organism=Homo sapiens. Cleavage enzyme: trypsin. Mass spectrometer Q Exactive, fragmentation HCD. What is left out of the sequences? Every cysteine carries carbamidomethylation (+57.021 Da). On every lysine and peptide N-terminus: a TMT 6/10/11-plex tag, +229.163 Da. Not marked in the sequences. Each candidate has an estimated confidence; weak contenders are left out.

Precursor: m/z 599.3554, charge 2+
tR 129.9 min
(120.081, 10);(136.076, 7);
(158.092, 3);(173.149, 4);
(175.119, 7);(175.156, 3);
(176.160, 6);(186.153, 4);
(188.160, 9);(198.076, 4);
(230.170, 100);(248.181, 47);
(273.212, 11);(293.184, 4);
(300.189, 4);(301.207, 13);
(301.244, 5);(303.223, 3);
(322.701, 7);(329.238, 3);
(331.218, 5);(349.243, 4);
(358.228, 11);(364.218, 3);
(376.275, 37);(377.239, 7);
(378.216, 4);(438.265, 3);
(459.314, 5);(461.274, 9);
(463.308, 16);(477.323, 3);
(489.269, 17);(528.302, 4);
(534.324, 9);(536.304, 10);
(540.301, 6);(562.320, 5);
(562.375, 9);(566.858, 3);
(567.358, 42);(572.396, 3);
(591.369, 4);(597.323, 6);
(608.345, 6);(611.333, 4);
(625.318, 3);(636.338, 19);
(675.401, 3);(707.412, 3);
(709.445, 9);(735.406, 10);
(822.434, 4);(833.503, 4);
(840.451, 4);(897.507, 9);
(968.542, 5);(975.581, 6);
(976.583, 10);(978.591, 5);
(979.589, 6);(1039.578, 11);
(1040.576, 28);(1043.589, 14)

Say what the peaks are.
376.275 is y1, 463.308 is y2, 562.375 is y3, 709.445 is y4, 897.507 is y6, 301.207 is b1, 358.228 is b2, 489.269 is b3, 636.338 is b4, 735.406 is b5, 822.434 is b6, 273.212 is a1, 461.274 is a3, 608.345 is a4, 707.412 is a5, 120.081 is immonium F, 230.170 is tag ion

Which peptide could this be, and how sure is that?
AGMFVSK
Probability: 99%
Other possibilities: n/a

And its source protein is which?
Methionine--tRNA ligase, cytoplasmic (MARS1, P56192), residues 657 to 663.

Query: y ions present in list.
y1, y2, y3, y4 and y6.